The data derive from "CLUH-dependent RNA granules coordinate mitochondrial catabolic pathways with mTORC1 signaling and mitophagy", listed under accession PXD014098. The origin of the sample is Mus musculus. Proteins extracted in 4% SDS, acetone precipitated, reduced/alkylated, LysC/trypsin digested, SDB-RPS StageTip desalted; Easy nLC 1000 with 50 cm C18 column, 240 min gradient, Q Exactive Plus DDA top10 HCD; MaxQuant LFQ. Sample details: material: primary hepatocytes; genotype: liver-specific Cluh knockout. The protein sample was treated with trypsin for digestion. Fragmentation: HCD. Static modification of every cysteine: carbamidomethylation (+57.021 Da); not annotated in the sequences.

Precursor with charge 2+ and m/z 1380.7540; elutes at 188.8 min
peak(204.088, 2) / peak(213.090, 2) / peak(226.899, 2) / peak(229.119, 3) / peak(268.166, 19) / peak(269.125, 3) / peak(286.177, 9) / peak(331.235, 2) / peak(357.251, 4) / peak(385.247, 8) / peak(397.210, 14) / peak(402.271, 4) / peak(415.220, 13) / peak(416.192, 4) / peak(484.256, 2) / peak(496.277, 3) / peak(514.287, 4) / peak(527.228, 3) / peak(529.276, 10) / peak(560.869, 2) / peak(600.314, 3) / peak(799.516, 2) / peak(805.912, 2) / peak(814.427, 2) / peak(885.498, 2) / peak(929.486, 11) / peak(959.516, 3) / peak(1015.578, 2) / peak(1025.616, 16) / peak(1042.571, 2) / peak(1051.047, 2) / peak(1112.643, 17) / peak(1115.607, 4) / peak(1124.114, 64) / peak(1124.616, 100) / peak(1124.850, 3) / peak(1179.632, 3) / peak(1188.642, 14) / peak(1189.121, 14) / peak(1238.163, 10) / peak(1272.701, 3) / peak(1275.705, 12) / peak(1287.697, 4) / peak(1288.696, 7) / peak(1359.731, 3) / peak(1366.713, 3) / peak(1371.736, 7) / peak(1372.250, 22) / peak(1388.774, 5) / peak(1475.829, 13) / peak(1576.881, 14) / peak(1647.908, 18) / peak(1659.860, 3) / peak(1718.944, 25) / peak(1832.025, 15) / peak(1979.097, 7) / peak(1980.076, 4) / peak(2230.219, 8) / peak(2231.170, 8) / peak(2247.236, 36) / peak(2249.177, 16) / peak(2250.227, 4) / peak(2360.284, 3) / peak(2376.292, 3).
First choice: VSVVEPGNFIAATSLYSPERIQAIAK
Estimated confidence: very high
PTMs: none
Elemental formula: C125H202N32O38
Calculated mass: 2759.4858 Da
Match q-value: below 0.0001
Observed mass: 2759.493 Da
Stretches of unproven order: V1-S2, P6-N8, P18-E19, R20-I21, I24-K26
Fragment annotation:
229.119 → VE internal
268.166 → b3-H2O+
269.125 → PGN internal
286.177 → b3+
331.235 → y3+
357.251 → a4+
385.247 → b4+
402.271 → y4+
415.220 → SVVE internal
416.192 → PGNF internal
496.277 → b5-H2O+
514.287 → b5+
529.276 → PGNFI internal
600.314 → PGNFIA internal
799.516 → y7+
929.486 → b9+
1025.616 → y9+
1042.571 → b10+
1051.047 → b20-NH3++
1112.643 → y10+
1115.607 → y21-NH3++
1124.114 → y21++
1124.616 → y21++ iso1
1179.632 → y22-H2O++
1188.642 → y22++
1238.163 → y23++
1275.705 → y11+
1287.697 → y24++
1371.736 → precursor-H2O++
1372.250 → precursor-NH3++
1388.774 → y12+
1475.829 → y13+
1576.881 → y14+
1647.908 → y15+
1718.944 → y16+
1832.025 → y17+
1979.097 → y18+
2230.219 → y21-NH3+
2231.170 → b21+
2247.236 → y21+
2376.292 → y22+